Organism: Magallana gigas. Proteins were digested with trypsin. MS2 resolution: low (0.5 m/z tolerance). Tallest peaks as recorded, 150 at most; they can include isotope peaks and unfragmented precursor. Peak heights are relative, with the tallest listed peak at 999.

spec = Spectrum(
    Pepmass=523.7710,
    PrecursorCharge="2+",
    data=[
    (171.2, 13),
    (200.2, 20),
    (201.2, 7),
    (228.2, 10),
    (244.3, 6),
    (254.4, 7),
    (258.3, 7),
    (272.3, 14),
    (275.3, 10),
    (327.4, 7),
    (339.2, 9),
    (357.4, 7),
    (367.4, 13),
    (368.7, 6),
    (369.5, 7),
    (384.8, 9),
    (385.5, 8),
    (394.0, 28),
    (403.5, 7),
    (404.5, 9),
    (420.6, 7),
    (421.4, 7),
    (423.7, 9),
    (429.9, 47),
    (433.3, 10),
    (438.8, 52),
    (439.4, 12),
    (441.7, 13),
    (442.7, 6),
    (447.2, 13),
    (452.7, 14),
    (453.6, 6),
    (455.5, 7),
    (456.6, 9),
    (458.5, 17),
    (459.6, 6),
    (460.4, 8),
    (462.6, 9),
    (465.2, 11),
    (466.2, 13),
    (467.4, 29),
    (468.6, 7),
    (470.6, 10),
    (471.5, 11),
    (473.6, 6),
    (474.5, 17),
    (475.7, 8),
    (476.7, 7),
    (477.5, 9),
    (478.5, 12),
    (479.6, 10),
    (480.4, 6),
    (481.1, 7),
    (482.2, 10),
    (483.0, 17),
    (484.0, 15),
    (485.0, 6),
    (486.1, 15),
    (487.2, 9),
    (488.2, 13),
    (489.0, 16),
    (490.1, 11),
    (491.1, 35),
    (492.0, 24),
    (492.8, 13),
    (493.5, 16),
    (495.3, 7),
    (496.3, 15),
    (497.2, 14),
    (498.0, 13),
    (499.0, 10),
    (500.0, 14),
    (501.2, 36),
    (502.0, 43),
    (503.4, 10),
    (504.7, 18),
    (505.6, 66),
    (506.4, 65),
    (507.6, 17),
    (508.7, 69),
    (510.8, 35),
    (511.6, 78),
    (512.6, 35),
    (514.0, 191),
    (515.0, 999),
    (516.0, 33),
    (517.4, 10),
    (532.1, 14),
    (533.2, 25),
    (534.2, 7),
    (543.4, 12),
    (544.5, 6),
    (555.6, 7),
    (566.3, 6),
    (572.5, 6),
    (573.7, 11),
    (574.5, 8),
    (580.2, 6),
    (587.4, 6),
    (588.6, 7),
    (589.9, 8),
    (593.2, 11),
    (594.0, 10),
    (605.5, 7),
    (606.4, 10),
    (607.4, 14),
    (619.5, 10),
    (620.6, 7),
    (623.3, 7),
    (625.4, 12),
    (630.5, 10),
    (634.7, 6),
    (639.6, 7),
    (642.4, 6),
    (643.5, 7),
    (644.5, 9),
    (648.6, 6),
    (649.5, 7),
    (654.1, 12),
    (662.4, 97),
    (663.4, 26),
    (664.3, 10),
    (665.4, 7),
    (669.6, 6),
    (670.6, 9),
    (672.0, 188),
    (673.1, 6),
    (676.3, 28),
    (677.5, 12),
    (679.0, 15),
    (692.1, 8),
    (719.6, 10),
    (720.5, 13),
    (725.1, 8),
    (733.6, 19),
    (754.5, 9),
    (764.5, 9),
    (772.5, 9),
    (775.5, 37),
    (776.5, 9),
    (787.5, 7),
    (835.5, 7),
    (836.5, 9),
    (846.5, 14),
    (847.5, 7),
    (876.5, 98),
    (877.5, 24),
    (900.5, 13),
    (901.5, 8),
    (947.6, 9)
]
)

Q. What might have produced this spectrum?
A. {"VATLEEEQK": "very high, 99%"}

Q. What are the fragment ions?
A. 438.8 [y7++]; 515.0 [p-H2O++]; 533.2 [y4]; 534.2 [y4 isotope]; 662.4 [y5]; 663.4 [y5 isotope]; 775.5 [y6]; 776.5 [y6 isotope]; 876.5 [y7]; 877.5 [y7 isotope]